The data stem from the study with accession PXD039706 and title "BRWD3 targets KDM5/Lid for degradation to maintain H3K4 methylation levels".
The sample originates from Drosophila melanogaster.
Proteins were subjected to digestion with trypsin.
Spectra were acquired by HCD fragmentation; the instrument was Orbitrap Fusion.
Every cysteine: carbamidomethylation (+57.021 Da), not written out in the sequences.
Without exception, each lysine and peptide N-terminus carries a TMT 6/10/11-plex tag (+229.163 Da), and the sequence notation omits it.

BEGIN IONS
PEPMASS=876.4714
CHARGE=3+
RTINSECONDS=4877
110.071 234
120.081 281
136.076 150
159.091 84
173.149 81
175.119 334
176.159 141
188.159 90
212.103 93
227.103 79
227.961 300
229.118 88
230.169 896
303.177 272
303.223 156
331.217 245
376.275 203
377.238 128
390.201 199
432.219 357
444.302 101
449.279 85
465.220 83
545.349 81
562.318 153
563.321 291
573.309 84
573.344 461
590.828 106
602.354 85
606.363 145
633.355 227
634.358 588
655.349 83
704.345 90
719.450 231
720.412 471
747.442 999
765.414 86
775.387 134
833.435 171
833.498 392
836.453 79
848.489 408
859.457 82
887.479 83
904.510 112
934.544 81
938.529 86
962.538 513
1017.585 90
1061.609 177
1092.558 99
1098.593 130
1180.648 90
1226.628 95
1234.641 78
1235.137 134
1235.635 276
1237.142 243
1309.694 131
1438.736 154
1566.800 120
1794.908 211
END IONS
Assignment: TLEFIEVQEEYIKDEQR, firm
Modified residues: only the fixed ones
Theoretical neutral mass: 2626.3896 Da
Share of listed intensity explained: 53%
Neutral mass: 2626.392 Da
Order not fixed by the main ion series: K13-D14
Peak identities:
175.12: y1 +R
303.18: y2 +Q
432.22: y3 +E
904.51: y5 +KD
1017.59: y6 +I
1180.65: y7 +Y
590.83: y7++
1309.69: y8 +E
655.35: y8++
1438.74: y9 +E
1566.80: y10 +Q
833.44: y11++ +V
1794.91: y12 +E
1092.56: y15++ +EFI
331.22: b1 +T
444.30: b2 +L
573.34: b3 +E
720.41: b4 +F
833.50: b5 +I
962.54: b6 +E
1061.61: b7 +V
1098.59: b14++
887.48: y5-NH3
775.39: y10-NH3++
303.22: a1
545.35: a3
934.54: a6
229.12: EV internal
390.20: LEF internal
120.08: immonium F
136.08: immonium Y
230.17: cleaved tag